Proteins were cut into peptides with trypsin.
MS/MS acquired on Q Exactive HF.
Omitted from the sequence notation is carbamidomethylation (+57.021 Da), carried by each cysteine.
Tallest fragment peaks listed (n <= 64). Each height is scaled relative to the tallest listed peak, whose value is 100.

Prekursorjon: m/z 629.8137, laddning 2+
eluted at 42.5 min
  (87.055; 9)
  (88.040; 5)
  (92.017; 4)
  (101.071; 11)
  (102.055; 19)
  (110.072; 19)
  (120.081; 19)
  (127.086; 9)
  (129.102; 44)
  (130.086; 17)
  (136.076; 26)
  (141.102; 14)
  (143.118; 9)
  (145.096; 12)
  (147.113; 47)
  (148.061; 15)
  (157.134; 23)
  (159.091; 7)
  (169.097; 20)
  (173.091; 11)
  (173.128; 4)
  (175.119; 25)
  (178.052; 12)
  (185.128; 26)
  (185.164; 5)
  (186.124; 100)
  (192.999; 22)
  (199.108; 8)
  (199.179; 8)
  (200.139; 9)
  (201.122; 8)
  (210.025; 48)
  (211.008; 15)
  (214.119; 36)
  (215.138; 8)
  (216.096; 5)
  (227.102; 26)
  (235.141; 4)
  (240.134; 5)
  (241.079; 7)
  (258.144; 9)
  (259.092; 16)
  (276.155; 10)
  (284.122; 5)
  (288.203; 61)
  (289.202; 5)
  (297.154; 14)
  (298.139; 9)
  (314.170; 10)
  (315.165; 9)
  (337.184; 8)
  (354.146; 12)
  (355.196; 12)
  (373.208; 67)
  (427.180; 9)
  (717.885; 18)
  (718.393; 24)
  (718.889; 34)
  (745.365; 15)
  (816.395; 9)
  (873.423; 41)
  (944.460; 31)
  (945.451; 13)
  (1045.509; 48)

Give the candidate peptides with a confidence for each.
NVTAGANPMDIR, secure

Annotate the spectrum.
87.06 a1, 88.04 imm D, 175.12 y1, 186.12 a2, 214.12 b2, 288.20 y2, 297.15 b3-H2O, 298.14 b3-NH3, 315.17 b3, 745.37 y6, 816.40 y7, 873.42 y8, 944.46 y9, 1045.51 y10

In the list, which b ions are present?
b2 and b3.